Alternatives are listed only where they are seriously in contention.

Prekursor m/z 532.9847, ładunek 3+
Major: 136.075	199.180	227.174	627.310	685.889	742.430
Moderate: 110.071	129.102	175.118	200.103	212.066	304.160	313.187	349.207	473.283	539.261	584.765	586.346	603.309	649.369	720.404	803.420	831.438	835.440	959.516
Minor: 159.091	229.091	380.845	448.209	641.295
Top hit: ILAQLVKDKDIGQR
Certainty: secure
Close rivals: none found
PTMs: none | Chemical formula: C70H125N21O21 | Mass error: -2.3 ppm | Matched intensity: 57% | Cleavages seen: 7 of 13 | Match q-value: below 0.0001 | Source protein: Pyruvate dehydrogenase E1 component (aceE, Q88QZ5) | Species: Pseudomonas putida | Residues whose order the peaks leave open: A3-Q4, L5-V6, D8-D10, I11-Q13
Peak annotations: 175.118: y1 | 199.180: a2 | 200.103: int AQ | 227.174: b2 | 313.187: int LAQ | 473.283: y4 | 586.346: y10++ | 685.889: y12++ | 742.430: y13++ | 831.438: y7 | 959.516: y8

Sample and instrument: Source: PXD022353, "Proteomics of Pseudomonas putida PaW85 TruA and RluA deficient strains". The biological material was derived from Pseudomonas putida KT2440. Experimental condition: strain: PaW85 (KT2440 isogenic); material: whole cells; genotype: rluA deletion; medium: M9 glucose + casamino acids; time: mid-log phase. enzyme=trypsin. Analysis was carried out on LTQ Orbitrap XL.